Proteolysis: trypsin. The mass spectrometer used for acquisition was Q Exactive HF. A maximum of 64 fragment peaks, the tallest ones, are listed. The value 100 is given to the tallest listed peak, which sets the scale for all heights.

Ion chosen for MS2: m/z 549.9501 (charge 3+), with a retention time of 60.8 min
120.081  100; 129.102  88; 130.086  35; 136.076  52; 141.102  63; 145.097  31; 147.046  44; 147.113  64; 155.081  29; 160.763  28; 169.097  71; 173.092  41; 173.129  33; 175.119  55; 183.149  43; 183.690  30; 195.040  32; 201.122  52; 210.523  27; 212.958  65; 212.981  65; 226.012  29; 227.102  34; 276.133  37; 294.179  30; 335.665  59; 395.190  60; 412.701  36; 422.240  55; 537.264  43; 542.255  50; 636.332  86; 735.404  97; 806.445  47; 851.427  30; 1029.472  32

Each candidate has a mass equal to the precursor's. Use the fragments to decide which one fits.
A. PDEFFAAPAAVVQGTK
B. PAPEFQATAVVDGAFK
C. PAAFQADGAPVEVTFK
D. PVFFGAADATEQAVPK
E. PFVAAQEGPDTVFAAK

B, namely PAPEFQATAVVDGAFK.

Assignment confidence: very strong
Ion assignments: 120.08: Imm-F; 129.10: y1-H2O; 130.09: y1-NH3; 141.10: a2; 145.10: internal AT-CO; 147.11: y1; 155.08: internal AT-H2O; 169.10: b2; 173.09: internal AT; 227.10: internal PE; 276.13: internal FQ; 294.18: y2; 395.19: b4; 422.24: y4; 537.26: y5; 542.26: b5; 636.33: y6; 735.40: y7; 806.45: y8